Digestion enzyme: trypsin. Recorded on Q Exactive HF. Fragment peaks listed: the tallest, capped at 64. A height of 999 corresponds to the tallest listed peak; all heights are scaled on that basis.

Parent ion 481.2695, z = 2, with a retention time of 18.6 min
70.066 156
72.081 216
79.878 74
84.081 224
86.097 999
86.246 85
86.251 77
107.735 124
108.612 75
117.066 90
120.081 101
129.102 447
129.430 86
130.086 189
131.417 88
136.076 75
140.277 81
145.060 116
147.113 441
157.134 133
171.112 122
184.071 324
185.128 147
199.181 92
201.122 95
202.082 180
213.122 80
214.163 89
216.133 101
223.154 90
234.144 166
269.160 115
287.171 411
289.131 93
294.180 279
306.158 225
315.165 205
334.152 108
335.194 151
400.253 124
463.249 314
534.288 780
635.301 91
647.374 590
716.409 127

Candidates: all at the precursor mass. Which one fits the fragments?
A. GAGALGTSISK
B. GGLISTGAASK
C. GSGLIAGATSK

C, i.e. GSGLIAGATSK.

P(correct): 99%
What each peak is:
147.113 y1 +K
234.144 y2 +S
335.194 y3 +T
463.249 y5 +GA
534.288 y6 +A
647.374 y7 +I
145.060 b2 +GS
202.082 b3 +G
315.165 b4 +L
129.102 y1-H2O
130.086 y1-NH3
216.133 y2-H2O
184.071 b3-H2O
117.066 a2
287.171 a4
157.134 IA-CO internal
171.112 GL internal
185.128 IA internal
84.081 immonium K-NH3
86.097 immonium L/I